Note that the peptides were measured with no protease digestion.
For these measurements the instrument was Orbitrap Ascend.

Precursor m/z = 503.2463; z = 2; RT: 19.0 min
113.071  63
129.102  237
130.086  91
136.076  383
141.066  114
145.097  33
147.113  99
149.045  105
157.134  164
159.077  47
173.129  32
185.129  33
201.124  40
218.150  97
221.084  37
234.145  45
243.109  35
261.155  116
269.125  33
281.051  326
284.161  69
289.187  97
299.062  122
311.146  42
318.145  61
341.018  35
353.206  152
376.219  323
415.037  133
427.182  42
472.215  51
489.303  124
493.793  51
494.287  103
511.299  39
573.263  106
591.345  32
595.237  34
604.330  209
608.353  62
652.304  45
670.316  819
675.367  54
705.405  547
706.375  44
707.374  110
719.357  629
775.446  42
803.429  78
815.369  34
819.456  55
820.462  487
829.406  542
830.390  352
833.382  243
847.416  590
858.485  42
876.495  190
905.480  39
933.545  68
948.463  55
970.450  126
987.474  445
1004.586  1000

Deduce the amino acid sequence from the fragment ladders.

Precursor at m/z 503.2463 and 2+, hence neutral mass 1004.478 Da.

From a start of water plus a proton (19.018), the y ions read from the C-terminal end:
y1 147.113: +128.095 = K
y2 218.150: +71.037 = A
y3 289.187: +71.037 = A
y4 376.219: +87.032 = S
y5 489.303: +113.084 = L/I
y6 604.330: +115.027 = D
y7 719.357: +115.027 = D
y8 847.416: +128.059 = Q
y9 948.463: +101.047 = T
Whole peptide (MH+) minus the last y ion: 57.02 = G

The spectrum matches GTQDDISAAK, whose calculated mass is 1004.477 Da. These steps cannot tell L from I.

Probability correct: 99%
Matched peaks: y7 at 719.36, y8 at 847.42, y8-H2O at 829.41, y8-NH3 at 830.39, y4 at 376.22, y1-H2O at 129.10, y6 at 604.33, y5 at 489.30, b2-H2O at 141.07, y1 at 147.11, y2 at 218.15, y3 at 289.19, y1-NH3 at 130.09, y9 at 948.46, b2 at 159.08, y2-NH3 at 201.12, b3-H2O at 269.13